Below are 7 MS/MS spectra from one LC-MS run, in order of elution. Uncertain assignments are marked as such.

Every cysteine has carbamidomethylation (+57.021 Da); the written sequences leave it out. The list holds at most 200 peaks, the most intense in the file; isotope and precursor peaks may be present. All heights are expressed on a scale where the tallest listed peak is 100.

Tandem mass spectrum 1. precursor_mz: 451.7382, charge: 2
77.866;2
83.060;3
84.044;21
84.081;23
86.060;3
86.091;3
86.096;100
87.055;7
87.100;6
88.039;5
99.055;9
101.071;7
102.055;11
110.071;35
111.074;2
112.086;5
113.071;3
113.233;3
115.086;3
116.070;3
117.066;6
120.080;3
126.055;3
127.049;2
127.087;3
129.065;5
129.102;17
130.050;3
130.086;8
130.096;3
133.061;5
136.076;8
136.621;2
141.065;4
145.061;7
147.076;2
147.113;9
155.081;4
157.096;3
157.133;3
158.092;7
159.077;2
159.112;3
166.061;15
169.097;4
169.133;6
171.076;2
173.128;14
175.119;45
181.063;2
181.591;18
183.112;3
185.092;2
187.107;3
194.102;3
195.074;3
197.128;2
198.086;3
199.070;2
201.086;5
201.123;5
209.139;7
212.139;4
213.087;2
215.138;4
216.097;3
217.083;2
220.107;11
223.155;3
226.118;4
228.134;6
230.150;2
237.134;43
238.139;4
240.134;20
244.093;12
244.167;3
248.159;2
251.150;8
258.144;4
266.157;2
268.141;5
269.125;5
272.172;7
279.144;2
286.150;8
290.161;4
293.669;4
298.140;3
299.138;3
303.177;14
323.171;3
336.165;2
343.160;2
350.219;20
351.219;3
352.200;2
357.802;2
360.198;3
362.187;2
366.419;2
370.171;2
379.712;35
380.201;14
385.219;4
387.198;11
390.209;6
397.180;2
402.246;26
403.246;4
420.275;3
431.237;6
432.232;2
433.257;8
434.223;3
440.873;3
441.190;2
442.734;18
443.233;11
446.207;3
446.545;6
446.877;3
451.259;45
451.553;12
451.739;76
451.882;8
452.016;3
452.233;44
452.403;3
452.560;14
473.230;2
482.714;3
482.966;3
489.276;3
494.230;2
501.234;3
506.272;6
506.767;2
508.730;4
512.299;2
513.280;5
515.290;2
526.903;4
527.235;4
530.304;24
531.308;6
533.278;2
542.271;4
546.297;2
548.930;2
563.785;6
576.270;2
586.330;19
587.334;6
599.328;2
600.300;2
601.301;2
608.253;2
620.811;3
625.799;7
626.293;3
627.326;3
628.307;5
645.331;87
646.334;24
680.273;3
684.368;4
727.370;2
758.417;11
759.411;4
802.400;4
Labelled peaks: 84.044 Imm-Q-NH3, 86.096 Imm-L/I, 87.100 Imm-L/I iso1, 101.071 Imm-Q, 112.086 Imm-R-NH3, 117.066 a2, 127.049 b2-H2O, 145.061 b2, 158.092 y1-NH3, 173.128 int SL-CO, 175.119 y1, 183.112 int SL-H2O, 201.123 int SL, 216.097 int N[Deamidated]Q-CO, 228.134 int QV, 230.150 a3, 240.134 b3-H2O, 244.093 int N[Deamidated]Q, 258.144 b3, 286.150 y2-NH3, 303.177 y2, 323.171 y5++, 343.160 int N[Deamidated]QV, 379.712 y6++, 385.219 y3-NH3, 402.246 y3, 403.246 y3 iso1, 442.734 precursor-H2O++, 443.233 precursor-H2O++ iso1, 451.739 precursor++, 501.234 b5, 513.280 y4-NH3, 530.304 y4, 531.308 y4 iso1, 600.300 b6, 628.307 y5-NH3, 645.331 y5, 646.334 y5 iso1, 758.417 y6
Sequence: GSLN[Deamidated]QVQR (99%)
PTMs: deamidation on N4
Precursor error: +0.1 ppm
Cleavages seen: 6 of 7

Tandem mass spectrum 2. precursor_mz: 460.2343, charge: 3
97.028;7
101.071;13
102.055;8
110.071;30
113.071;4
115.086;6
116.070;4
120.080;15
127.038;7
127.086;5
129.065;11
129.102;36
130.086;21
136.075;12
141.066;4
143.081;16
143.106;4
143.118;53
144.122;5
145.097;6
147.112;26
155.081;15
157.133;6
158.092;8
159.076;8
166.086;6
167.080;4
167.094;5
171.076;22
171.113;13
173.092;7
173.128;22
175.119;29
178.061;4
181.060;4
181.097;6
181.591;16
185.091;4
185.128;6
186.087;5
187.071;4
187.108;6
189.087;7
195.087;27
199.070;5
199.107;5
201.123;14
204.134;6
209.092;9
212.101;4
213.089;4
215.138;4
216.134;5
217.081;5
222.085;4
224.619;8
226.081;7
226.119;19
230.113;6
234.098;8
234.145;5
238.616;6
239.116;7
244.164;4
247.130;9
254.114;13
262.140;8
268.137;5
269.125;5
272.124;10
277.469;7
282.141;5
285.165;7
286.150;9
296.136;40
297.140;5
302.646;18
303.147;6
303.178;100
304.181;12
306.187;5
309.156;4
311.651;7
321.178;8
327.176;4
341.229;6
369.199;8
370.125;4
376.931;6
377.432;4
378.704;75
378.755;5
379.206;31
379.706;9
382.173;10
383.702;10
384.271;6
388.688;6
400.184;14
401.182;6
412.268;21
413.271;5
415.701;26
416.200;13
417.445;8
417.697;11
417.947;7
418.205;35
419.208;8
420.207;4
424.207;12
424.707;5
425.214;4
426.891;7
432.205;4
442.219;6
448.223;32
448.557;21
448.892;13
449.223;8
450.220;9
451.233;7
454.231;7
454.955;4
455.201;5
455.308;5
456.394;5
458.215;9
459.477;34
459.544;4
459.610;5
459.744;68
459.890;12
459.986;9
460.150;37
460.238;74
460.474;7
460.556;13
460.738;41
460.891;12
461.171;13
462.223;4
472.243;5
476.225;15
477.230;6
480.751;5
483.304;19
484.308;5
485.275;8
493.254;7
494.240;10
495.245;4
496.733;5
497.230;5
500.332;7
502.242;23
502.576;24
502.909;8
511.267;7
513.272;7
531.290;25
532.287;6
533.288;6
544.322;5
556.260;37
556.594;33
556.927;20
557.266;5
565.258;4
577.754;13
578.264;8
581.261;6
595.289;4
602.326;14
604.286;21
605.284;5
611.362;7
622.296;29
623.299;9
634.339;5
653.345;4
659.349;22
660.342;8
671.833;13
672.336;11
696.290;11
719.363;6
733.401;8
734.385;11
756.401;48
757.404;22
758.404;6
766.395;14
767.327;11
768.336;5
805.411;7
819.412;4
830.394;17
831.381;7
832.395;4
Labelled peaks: 101.071 Imm-Q, 102.055 Imm-E, 127.086 b2-NH3++, 129.102 y1-H2O, 130.086 y1-NH3, 147.112 y1, 216.134 y2-H2O, 234.145 y2, 306.187 b6++, 321.178 y3, 341.229 b3, 384.271 a4, 412.268 b4, 413.271 b4 iso1, 432.205 y4-H2O, 450.220 y4, 455.308 a5, 483.304 b5, 484.308 b5 iso1, 581.261 y5, 611.362 b6, 696.290 y6, 767.327 y7, 768.336 y7 iso1
Sequence: RLAAAQADMESSK selected as M+1 (90%)
PTMs: none
Cleavages seen: 10 of 12

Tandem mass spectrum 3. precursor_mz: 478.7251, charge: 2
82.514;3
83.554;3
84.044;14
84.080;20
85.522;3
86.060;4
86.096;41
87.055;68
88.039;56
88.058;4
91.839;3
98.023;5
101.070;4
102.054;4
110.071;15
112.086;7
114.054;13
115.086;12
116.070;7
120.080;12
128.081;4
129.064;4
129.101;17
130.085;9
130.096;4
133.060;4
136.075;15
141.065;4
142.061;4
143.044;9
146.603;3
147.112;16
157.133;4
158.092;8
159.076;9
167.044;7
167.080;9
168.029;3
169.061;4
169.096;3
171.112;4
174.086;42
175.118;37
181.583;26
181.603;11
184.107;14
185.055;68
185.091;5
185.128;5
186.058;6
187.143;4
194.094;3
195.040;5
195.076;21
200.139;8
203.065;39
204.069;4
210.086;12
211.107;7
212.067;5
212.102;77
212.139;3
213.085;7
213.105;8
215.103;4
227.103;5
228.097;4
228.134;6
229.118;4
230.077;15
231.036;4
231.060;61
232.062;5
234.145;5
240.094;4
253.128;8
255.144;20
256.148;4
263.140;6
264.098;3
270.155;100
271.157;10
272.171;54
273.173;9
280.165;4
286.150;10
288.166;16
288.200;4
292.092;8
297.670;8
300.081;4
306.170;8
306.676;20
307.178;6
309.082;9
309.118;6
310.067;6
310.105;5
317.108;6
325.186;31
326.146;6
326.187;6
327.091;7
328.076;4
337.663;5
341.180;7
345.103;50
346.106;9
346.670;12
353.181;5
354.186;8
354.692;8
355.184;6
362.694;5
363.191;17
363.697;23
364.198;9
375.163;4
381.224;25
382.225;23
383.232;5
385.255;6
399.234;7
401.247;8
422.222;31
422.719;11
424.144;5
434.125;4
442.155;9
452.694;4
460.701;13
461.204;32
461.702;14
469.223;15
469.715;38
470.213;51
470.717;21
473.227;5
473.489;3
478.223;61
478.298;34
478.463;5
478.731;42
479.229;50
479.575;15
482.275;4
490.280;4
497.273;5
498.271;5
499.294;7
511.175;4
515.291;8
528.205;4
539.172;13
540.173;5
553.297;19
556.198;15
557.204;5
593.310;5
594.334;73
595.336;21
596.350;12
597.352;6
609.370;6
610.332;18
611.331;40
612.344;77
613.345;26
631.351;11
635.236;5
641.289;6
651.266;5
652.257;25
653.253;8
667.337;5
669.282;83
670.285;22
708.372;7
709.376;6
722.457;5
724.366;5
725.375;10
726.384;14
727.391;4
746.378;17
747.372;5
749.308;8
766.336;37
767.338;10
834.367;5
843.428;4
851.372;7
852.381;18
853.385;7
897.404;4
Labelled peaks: 86.096 Imm-L/I, 87.055 Imm-N, 88.039 a1, 88.058 Imm-N iso1, 112.086 Imm-R-NH3, 158.092 y1-NH3, 175.118 y1, 203.065 a2, 204.069 a2 iso1, 231.060 b2, 232.062 b2 iso1, 270.155 y2-H2O, 271.157 y2-H2O iso1, 288.166 y2, 306.676 y5++, 307.178 y5++ iso1, 317.108 a3, 325.186 int PNL, 326.146 int NPN, 326.187 int PNL iso1, 327.091 b3-H2O, 328.076 b3-NH3, 341.180 int NLP[Oxidation], 345.103 b3, 346.106 b3 iso1, 355.184 y6-NH3++, 363.697 y6++, 364.198 y6++ iso1, 401.247 y3, 424.144 b4-H2O, 442.155 b4, 469.715 precursor-H2O++, 470.213 precursor-NH3++, 470.717 precursor-NH3++ iso1, 515.291 y4, 528.205 a5, 539.172 b5-NH3, 540.173 b5-NH3 iso1, 556.198 b5, 557.204 b5 iso1, 612.344 y5, 613.345 y5 iso1, 641.289 a6, 651.266 b6-H2O, 652.257 b6-NH3, 669.282 b6, 670.285 b6 iso1, 726.384 y6, 727.391 y6 iso1
Sequence: DDNPNLP[Oxidation]R (35%); or DDNP[Oxidation]NLPR (25%); or another sequence or form (40%)

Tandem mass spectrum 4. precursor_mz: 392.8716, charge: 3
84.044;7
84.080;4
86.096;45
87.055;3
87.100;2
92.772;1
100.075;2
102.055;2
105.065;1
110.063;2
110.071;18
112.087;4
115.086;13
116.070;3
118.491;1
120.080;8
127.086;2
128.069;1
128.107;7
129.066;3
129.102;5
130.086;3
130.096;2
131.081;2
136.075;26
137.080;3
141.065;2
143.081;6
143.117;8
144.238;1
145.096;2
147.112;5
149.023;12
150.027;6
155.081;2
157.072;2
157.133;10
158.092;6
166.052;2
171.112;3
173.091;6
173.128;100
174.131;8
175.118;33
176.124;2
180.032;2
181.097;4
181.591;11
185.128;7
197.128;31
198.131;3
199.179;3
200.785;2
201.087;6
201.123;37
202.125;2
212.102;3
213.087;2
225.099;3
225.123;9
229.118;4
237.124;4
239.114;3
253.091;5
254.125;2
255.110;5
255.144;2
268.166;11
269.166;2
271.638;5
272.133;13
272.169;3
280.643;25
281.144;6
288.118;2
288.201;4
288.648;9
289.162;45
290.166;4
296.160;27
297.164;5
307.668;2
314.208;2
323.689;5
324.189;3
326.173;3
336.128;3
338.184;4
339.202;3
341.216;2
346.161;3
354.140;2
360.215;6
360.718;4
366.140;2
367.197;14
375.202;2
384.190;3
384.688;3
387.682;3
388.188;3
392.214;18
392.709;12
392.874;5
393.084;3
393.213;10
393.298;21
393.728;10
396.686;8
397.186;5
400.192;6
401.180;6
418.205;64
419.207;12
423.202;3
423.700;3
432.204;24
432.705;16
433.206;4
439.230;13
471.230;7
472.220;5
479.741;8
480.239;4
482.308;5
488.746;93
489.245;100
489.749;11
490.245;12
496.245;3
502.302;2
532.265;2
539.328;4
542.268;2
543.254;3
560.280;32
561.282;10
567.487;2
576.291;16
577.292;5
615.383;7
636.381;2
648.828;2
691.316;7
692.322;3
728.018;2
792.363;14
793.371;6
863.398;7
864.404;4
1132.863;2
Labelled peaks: 86.096 Imm-L/I, 87.100 Imm-L/I iso1, 110.071 Imm-H, 112.087 Imm-R-NH3, 136.075 Imm-Y, 137.080 Imm-Y iso1, 145.096 int AT-CO, 155.081 int AT-H2O, 157.133 int IA-CO, 158.092 y1-NH3, 173.091 int AT, 173.128 a2, 174.131 a2 iso1, 175.118 y1, 176.124 y1 iso1, 185.128 int IA, 201.123 b2, 202.125 b2 iso1, 225.099 int DH-CO, 239.114 int HT, 253.091 int DH, 288.118 int ATD, 288.648 y4++, 314.208 b3, 336.128 int TDH-H2O, 338.184 y2, 346.161 y5++, 354.140 int TDH, 387.682 y6-H2O++, 388.188 y6-H2O++ iso1, 392.874 precursor+++, 396.686 y6++, 397.186 y6++ iso1, 423.202 y7-H2O++, 423.700 y7-H2O++ iso1, 432.204 y7++, 432.705 y7++ iso1, 433.206 y7++ iso2, 439.230 y3, 479.741 y8-H2O++, 480.239 y8-H2O++ iso1, 488.746 y8++, 489.245 y8++ iso1, 489.749 y8++ iso2, 576.291 y4, 577.292 y4 iso1, 691.316 y5, 692.322 y5 iso1, 792.363 y6, 793.371 y6 iso1, 863.398 y7, 864.404 y7 iso1
Sequence: SIIATDHTYR (99%)
PTMs: none
Precursor error: -0.4 ppm
Cleavages seen: 8 of 9

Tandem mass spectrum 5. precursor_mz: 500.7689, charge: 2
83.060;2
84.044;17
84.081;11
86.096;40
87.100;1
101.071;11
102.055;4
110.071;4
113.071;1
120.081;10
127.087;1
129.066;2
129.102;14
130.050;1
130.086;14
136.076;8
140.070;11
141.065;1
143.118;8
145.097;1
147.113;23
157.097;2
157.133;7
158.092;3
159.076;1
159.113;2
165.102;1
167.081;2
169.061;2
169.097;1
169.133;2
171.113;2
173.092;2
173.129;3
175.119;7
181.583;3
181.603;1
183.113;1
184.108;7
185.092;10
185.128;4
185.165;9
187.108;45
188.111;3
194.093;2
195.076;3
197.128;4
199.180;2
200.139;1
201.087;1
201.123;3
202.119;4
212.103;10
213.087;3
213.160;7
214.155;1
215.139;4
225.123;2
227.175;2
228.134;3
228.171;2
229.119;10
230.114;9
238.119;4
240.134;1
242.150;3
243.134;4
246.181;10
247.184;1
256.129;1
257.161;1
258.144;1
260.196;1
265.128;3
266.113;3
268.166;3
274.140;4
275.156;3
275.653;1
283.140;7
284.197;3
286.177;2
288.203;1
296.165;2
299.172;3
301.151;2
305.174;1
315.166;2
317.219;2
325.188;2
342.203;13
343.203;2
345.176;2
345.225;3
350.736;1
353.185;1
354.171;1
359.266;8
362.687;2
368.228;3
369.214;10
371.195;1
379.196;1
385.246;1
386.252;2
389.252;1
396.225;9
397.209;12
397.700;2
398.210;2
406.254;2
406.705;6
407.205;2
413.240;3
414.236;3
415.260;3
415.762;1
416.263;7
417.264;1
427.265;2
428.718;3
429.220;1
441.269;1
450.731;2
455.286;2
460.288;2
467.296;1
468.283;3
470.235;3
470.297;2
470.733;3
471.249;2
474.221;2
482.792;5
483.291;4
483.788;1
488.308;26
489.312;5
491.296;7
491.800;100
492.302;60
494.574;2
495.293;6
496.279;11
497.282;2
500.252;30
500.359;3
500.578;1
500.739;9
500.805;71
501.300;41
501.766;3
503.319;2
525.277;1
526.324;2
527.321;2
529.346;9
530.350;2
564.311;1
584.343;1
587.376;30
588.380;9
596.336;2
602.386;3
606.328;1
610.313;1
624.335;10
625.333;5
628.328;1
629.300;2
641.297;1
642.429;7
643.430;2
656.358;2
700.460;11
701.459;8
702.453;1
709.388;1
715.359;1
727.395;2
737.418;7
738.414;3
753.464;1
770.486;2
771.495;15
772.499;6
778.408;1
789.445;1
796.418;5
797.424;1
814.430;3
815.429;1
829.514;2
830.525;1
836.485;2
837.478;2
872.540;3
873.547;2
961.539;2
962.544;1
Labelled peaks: 84.044 Imm-E-H2O, 86.096 Imm-L/I, 87.100 Imm-L/I iso1, 101.071 Imm-Q, 102.055 Imm-E, 159.113 a2, 169.097 b2-H2O, 187.108 b2, 188.111 b2 iso1, 256.129 y3-H2O, 268.166 b3-H2O, 274.140 y3, 286.177 b3, 345.176 y4, 396.225 b4-H2O, 397.209 b4-NH3, 398.210 b4-NH3 iso1, 414.236 b4, 474.221 y5, 527.321 b5, 656.358 b6, 709.388 b7-H2O, 715.359 y7, 727.395 b7, 796.418 b8-H2O, 797.424 b8-H2O iso1, 814.430 b8, 815.429 b8 iso1
Sequence: VSVQLEASPA (99%)
PTMs: none
Precursor error: -0.4 ppm
Cleavages seen: 7 of 9

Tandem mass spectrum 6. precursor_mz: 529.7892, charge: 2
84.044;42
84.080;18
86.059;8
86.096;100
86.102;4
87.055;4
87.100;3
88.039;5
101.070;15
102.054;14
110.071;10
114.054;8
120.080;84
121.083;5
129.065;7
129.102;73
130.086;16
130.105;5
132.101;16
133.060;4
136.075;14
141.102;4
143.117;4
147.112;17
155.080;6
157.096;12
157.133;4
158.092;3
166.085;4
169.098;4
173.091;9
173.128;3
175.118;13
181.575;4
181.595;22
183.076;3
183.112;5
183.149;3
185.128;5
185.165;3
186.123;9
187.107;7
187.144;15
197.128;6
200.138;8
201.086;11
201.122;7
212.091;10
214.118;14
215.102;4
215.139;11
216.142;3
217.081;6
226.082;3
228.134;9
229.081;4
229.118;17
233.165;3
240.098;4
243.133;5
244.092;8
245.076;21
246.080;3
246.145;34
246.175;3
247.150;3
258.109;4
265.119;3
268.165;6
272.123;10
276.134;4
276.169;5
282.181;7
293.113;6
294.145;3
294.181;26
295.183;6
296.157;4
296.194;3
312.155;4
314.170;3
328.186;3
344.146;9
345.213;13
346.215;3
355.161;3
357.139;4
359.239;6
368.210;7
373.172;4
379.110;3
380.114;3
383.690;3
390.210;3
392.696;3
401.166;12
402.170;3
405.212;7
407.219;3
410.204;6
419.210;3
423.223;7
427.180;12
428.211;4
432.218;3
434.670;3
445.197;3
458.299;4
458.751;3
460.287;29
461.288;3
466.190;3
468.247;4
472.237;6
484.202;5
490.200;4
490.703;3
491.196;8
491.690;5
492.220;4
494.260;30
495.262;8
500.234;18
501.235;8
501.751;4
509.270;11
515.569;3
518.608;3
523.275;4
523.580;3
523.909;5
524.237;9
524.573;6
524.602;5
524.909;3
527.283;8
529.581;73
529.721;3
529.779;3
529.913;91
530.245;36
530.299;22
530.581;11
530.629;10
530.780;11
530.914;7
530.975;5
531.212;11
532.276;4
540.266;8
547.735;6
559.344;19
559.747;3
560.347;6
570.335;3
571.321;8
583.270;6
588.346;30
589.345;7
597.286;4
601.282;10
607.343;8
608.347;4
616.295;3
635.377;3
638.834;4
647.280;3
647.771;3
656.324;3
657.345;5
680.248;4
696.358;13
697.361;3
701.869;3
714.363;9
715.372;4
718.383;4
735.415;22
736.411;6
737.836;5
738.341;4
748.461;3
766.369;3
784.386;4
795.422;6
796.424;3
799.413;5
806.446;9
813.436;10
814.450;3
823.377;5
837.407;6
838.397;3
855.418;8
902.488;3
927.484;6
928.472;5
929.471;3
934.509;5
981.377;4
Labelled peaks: 84.044 Imm-E-H2O, 86.096 Imm-L/I, 87.055 Imm-N, 87.100 Imm-L/I iso1, 88.039 Imm-D, 102.054 Imm-E, 129.102 a2, 130.105 a2 iso1, 132.101 y1, 157.096 b2, 228.134 y2-H2O, 229.118 y2-NH3, 246.145 y2, 247.150 y2 iso1, 272.123 b3, 328.186 y3-NH3, 344.146 int VDE, 345.213 y3, 346.215 y3 iso1, 373.172 a4, 401.166 b4, 402.170 b4 iso1, 458.299 y4, 472.237 a5, 500.234 b5, 501.235 b5 iso1, 559.344 y5, 560.347 y5 iso1, 583.270 b6-H2O, 601.282 b6, 696.358 b7-H2O, 697.361 b7-H2O iso1, 714.363 b7, 715.372 b7 iso1, 795.422 b8-H2O, 796.424 b8-H2O iso1, 813.436 b8, 902.488 y8, 927.484 b9
Sequence: GVDEVTIVNI (99%)
PTMs: none
Precursor error: -1.6 ppm
Cleavages seen: 8 of 9

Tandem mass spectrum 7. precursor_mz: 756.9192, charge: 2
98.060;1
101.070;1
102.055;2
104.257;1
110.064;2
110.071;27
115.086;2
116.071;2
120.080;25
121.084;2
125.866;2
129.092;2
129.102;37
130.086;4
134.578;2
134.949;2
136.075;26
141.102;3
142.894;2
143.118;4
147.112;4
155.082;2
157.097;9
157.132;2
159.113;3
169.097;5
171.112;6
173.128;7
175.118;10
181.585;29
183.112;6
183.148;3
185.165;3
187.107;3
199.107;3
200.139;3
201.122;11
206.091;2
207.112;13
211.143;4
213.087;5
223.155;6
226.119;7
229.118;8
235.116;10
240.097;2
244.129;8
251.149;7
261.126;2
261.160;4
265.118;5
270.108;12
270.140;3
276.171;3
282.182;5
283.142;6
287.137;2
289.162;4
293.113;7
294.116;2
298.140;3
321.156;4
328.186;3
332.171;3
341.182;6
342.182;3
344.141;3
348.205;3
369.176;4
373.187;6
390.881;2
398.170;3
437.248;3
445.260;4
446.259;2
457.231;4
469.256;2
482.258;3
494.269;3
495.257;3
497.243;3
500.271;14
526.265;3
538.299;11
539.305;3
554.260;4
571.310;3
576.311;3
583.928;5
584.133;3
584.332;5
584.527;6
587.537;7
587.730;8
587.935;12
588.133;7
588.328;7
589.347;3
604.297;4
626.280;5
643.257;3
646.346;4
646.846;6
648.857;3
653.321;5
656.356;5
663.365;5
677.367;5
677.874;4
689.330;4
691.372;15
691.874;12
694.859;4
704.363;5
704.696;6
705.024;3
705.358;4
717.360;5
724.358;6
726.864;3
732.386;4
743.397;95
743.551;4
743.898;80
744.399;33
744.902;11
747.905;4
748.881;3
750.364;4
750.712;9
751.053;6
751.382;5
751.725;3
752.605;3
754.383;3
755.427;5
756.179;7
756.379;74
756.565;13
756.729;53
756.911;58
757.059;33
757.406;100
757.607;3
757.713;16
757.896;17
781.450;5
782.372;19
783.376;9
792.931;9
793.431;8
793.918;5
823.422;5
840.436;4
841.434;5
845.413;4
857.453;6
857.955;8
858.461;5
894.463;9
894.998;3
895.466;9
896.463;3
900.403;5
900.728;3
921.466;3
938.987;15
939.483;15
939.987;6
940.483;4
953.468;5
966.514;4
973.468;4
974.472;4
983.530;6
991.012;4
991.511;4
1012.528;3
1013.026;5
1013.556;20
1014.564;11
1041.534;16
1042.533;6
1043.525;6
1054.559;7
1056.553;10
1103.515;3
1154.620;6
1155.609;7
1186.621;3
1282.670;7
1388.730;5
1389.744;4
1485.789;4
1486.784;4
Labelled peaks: 102.055 Imm-E, 120.080 Imm-F, 121.084 Imm-F iso1, 201.122 a2, 229.118 b2, 328.186 b3, 457.231 b4, 482.258 y5-H2O, 500.271 y5, 571.310 y6, 584.332 y11-H2O++, 604.297 b5, 691.372 b13++, 691.874 b13++ iso1, 732.386 b6, 747.905 precursor-H2O++, 781.450 y8, 1013.556 b9, 1014.564 b9 iso1, 1282.670 b12
Sequence: LDVEFKPLAPDGVL (70%); or another sequence or form (30%)

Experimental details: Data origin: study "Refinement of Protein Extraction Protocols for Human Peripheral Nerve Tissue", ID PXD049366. Organism(s): Homo sapiens. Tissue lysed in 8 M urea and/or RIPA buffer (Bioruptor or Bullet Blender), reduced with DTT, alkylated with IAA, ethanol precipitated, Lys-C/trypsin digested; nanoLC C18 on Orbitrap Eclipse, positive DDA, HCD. Conditions of this sample: material: sural nerve tissue, fresh frozen; extract: RIPA buffer then 8 M urea, Bullet Blender; dose: 4700 µg tissue. The sample was digested using trypsin. Mass spectrometer: Orbitrap Eclipse. Fragmentation method: HCD.